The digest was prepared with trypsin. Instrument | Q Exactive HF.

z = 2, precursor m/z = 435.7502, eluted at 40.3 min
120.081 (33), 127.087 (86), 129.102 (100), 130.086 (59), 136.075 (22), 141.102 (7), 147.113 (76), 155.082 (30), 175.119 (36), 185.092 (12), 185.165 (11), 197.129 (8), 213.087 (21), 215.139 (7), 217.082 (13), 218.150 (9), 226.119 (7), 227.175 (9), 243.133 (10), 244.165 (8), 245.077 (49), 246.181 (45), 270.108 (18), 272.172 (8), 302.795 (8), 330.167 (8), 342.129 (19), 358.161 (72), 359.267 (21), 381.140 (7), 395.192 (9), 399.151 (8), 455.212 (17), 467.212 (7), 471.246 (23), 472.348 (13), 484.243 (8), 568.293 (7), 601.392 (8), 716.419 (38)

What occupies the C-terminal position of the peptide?
The residue is lysine (K).

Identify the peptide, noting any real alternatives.
GPDEILVK
Match confidence: firm, 99%

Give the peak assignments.
a_2 = 127.087, y_1-H2O = 129.102, y_1-NH3 = 130.086, y_1 = 147.113, b_2 = 155.082, internal-PD-CO = 185.092, internal-PD = 213.087, internal-EI-CO = 215.139, internal-DE-CO = 217.082, internal-IL = 227.175, internal-EI = 243.133, internal-DE = 245.077, y_2 = 246.181, b_3 = 270.108, internal-PDE = 342.129, internal-DEI = 358.161, y_3 = 359.267, b_4-H2O = 381.140, b_4 = 399.151, internal-PDEI = 455.212, internal-DEIL = 471.246, y_4 = 472.348, y_5 = 601.392, y_6 = 716.419

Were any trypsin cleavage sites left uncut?
Zero.

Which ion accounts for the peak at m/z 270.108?
The peak at m/z 270.108 is assigned to b_3, which represents the first 3 residues (GPD), charge 1+.